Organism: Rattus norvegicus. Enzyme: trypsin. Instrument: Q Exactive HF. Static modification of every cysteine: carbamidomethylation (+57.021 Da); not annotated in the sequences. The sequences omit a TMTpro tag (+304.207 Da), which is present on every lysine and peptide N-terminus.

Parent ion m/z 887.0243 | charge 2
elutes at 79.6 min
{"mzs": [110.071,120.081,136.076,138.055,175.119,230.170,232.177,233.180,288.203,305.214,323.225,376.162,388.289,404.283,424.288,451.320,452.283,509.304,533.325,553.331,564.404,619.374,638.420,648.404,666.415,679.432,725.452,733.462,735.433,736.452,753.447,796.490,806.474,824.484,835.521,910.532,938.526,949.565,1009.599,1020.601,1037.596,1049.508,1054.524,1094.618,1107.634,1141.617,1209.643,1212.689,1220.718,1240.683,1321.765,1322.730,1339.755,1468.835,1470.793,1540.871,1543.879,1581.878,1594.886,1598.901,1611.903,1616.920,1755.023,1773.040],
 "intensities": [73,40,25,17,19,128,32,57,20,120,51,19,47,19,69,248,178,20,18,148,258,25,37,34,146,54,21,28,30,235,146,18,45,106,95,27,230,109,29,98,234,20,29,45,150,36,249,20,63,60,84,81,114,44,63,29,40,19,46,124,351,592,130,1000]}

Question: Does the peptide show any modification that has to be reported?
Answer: Modifications to report: none.

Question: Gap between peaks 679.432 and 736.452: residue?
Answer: The two peaks differ by 57.020; this matches glycine (G), residue mass 57.021.

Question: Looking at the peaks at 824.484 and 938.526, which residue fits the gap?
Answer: The gap amounts to 114.042; the matching residue is asparagine (N) at residue mass 114.043.

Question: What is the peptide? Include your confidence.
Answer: FTLSANVGDLK, probability 99%

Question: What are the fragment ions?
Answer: {"120.081": "imm(F)", "305.214": "tag ion", "424.288": "a1", "451.320": "y1", "452.283": "b1", "553.331": "b2", "564.404": "y2", "638.420": "a3", "648.404": "b3-H2O", "666.415": "b3", "679.432": "y3", "725.452": "a4", "735.433": "b4-H2O", "736.452": "y4", "753.447": "b4", "796.490": "a5", "806.474": "b5-H2O", "824.484": "b5", "835.521": "y5", "910.532": "a6", "938.526": "b6", "949.565": "y6", "1009.599": "a7", "1020.601": "y7", "1037.596": "b7", "1094.618": "b8", "1107.634": "y8", "1209.643": "b9", "1220.718": "y9", "1321.765": "y10", "1322.730": "b10", "1773.040": "precursor"}